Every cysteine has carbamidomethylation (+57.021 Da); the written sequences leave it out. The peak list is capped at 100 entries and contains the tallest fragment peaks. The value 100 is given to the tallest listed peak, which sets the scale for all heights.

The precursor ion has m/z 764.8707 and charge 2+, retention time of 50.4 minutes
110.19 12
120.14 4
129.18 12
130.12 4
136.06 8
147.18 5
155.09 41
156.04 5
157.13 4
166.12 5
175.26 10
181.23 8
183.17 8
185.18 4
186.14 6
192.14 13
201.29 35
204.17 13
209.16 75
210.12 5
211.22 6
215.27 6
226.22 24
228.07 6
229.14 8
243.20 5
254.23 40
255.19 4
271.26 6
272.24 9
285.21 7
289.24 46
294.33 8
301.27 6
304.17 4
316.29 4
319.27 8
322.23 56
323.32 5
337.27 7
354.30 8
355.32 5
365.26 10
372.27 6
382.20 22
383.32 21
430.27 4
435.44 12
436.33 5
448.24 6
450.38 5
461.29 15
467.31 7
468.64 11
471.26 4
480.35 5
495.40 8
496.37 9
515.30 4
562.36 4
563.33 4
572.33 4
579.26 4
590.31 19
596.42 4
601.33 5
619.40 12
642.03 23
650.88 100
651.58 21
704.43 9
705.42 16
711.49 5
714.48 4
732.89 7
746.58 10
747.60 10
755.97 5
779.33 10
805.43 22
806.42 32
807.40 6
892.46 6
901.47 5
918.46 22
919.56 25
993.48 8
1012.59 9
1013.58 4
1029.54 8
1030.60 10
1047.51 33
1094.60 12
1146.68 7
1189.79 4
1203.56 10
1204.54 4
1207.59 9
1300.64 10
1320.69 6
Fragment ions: 209.16 -> b2, 322.23 -> b3, 192.14 -> b2-NH3, 204.17 -> y2, 1094.60 -> y10, 129.18 -> y1-H2O, 435.44 -> b4, 110.19 -> H immonium, 619.40 -> b6-H2O or y6, 779.33 -> y7, 1207.59 -> y11, 993.48 -> y9, 294.33 -> a3, 181.23 -> a2, 186.14 -> y2-H2O, 301.27 -> y3-NH3, 1320.69 -> y12, 147.18 -> y1, 755.97 -> p-H2O++, 601.33 -> y6-H2O, 436.33 -> b4 isotope, 430.27 -> y4-NH3, 562.36 -> y5, 304.17 -> b3-H2O
Candidates, best first:
1) AHLLTTLCGDENGK: 99%
PTMs: only the fixed ones | Chemical formula: C63H105N19O23S | Precursor error: -5.4 ppm | Matched intensity: 25% | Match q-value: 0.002 | Order taken from the database: A1-H2, T6-L7, C8-G9, D10-N12

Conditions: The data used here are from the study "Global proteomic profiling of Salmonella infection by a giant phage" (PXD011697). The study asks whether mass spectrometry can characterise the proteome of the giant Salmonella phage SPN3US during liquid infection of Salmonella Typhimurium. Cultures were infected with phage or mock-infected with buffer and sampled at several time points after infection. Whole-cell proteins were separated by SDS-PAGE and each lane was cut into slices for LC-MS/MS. The sample: organism: Salmonella enterica serovar Typhimurium; material: cells; medium: M9CA medium with glucose. enzyme=trypsin. Acquisition was done on Orbitrap Fusion Lumos. MS2 resolution: low (0.5 m/z tolerance).